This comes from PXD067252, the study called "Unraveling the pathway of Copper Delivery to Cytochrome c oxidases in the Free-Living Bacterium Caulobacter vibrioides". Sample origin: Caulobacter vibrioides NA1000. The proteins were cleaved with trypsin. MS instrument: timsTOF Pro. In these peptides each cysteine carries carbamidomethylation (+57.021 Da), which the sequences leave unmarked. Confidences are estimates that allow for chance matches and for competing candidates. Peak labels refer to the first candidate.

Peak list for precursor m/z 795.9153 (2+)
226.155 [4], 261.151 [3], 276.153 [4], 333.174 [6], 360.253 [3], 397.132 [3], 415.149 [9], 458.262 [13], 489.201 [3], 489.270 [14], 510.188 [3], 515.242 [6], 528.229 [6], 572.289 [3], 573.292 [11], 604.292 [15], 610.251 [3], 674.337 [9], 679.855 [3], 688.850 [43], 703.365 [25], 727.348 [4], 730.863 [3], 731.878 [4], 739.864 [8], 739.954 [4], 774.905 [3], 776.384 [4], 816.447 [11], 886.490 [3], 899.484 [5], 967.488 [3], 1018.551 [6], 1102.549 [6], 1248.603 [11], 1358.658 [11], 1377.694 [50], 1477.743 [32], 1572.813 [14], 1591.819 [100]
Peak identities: 276.153 y2, 333.174 y3, 489.270 y5, 604.292 y6, 703.365 y7, 816.447 y8, 1018.551 y10, 1248.603 y12, 688.850 y13++, 1477.743 y14, 458.262 b4, 573.292 b5, 674.337 b6, 1102.549 b10, 899.484 y9-H2O, 1358.658 y13-H2O, 679.855 y13-H2O++, 730.863 y14-NH3++
Peptide call: ITKDDTTIVDGVGEK
Estimated probability: 99%
Not ruled out: none
Chemical formula: C67H115N17O27 | Mass error: +0.8 ppm | Explained intensity: 48% | Bond coverage: 12 of 14 | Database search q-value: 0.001 | From protein: Chaperonin GroEL (groEL, B8H163) | Protein positions: 325-339 | Cleavage: one end was not made by the enzyme